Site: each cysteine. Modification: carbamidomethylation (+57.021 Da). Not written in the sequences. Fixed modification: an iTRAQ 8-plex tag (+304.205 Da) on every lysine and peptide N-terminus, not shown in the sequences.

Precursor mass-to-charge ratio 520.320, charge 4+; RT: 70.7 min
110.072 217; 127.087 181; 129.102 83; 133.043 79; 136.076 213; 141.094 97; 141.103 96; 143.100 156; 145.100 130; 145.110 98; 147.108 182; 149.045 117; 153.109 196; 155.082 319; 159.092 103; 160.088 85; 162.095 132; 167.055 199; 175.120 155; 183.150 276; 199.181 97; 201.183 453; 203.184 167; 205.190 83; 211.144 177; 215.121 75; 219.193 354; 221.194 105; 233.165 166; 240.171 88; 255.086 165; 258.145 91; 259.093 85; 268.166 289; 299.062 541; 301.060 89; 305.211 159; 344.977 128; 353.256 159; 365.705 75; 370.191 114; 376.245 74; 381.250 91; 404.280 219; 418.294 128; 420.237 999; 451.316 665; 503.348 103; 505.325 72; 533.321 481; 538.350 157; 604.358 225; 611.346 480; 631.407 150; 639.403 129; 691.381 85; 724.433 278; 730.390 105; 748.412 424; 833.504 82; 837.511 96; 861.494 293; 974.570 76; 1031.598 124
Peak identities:
| m/z | ion |
|---|---|
| 451.316 | y1 |
| 611.346 | y2 |
| 724.433 | y3 |
| 837.511 | y4 |
| 420.237 | b1 |
| 533.321 | b2 |
| 604.358 | b3 |
| 748.412 | b5 |
| 861.494 | b6 |
| 974.570 | b7 |
| 1031.598 | b8 |
| 505.325 | a2 |
| 833.504 | a6 |
| 258.145 | int. SGL |
| 268.166 | int. IGP |
| 381.250 | int. LIGP |
| 133.043 | imm C(cam) |
| 305.211 | tag ion |
Possible sequences:
1. DIASGLIGPLIICK (99%)
Modified residues: only the fixed ones; Elemental formula: C80[13C]14H164N22[15N]2O25S; Monoisotopic mass: 2077.2431 Da; Bonds covered: 11 of 13; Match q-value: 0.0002; Source protein: Ceruloplasmin (CP, P00450); Residues: 188-201; Precursor neutral mass: 2077.251 Da; Order not fixed by the main ion series: S4-G5, P9-L10

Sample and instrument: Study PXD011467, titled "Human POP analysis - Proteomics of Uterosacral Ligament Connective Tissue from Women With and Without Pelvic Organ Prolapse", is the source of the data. Sampled organism(s): Homo sapiens. Conditions of this sample: material: uterosacral ligament connective tissue. The peptides come from proteins digested with trypsin. The instrument was Q Exactive.